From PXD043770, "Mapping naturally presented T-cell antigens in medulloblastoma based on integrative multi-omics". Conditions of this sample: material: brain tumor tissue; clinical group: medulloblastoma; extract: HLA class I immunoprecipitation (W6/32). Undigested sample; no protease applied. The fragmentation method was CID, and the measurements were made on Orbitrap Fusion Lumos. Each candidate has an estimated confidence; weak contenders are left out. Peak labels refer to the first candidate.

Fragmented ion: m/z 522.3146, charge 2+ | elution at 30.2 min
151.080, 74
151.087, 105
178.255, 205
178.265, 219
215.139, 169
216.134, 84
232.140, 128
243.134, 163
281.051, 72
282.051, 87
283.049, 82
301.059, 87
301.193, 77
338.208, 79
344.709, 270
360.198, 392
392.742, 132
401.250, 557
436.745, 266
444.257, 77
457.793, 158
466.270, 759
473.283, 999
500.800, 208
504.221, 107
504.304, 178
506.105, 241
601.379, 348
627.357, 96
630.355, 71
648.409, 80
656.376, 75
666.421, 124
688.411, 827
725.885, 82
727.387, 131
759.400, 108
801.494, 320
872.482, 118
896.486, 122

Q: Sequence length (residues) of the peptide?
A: It contains 9 residues.

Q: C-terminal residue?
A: Arginine [R].

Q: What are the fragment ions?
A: 215.139 -> a2, 216.134 -> SK internal, 232.140 -> y2, 243.134 -> b2, 301.193 -> y5(2+), 338.208 -> b3-H2O, 344.709 -> y6(2+), 360.198 -> y3, 392.742 -> y7-NH3(2+), 401.250 -> y7(2+), 457.793 -> y8(2+), 473.283 -> y4, 601.379 -> y5, 666.421 -> b6-H2O, 688.411 -> y6, 801.494 -> y7

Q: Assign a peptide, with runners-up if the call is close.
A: EIISKLQGR
Est. probability: 0.99

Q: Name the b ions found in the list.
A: b2.

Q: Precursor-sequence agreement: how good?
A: theoretical_mz=522.3140; error=+1.1 ppm.